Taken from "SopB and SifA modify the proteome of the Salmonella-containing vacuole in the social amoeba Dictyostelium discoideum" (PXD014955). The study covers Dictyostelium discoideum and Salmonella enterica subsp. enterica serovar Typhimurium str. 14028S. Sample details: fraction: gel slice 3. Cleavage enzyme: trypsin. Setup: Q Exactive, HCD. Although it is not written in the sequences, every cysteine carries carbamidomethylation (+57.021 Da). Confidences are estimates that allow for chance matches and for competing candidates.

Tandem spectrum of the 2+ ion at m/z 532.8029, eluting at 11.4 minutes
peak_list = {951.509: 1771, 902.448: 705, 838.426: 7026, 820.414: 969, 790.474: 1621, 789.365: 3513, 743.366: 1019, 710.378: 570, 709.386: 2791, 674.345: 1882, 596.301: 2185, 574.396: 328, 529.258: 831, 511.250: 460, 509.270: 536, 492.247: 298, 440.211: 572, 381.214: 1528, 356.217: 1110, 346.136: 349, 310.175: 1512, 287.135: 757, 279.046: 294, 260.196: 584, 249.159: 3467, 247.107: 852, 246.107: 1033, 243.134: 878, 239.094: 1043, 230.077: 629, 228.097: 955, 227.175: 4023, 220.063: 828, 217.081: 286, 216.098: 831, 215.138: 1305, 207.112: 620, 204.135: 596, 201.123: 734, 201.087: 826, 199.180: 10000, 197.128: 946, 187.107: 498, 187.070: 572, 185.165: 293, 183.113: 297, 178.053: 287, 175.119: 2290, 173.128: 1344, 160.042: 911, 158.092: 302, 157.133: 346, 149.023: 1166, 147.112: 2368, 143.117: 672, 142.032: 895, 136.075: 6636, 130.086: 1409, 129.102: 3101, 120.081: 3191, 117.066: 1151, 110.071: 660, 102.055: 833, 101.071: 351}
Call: LLEISQAYK (0.99)
PTMs: none
Calculated monoisotopic mass: 1063.5914 Da
Precursor error: -0.1 ppm
Cleavages seen: 8 of 8
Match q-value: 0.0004
Protein match: Mannosyl-oligosaccharide glucosidase (DDB_G0280145, Q54VT5)
Protein's organism: Dictyostelium discoideum
Observed mass: 1063.591 Da
Fragment assignments: 101.071 -> immonium Q, 102.055 -> immonium E, 129.102 -> y1-H2O, 130.086 -> y1-NH3, 136.075 -> immonium Y, 147.112 -> y1, 173.128 -> int. IS-CO, 183.113 -> int. IS-H2O, 199.180 -> a2, 201.123 -> int. IS, 215.138 -> int. LE-CO, 216.098 -> int. SQ, 227.175 -> b2, 243.134 -> int. LE, 287.135 -> int. SQA, 310.175 -> y2, 356.217 -> b3, 381.214 -> y3, 492.247 -> y4-NH3, 509.270 -> y4, 596.301 -> y5, 709.386 -> y6, 820.414 -> y7-H2O, 838.426 -> y7, 951.509 -> y8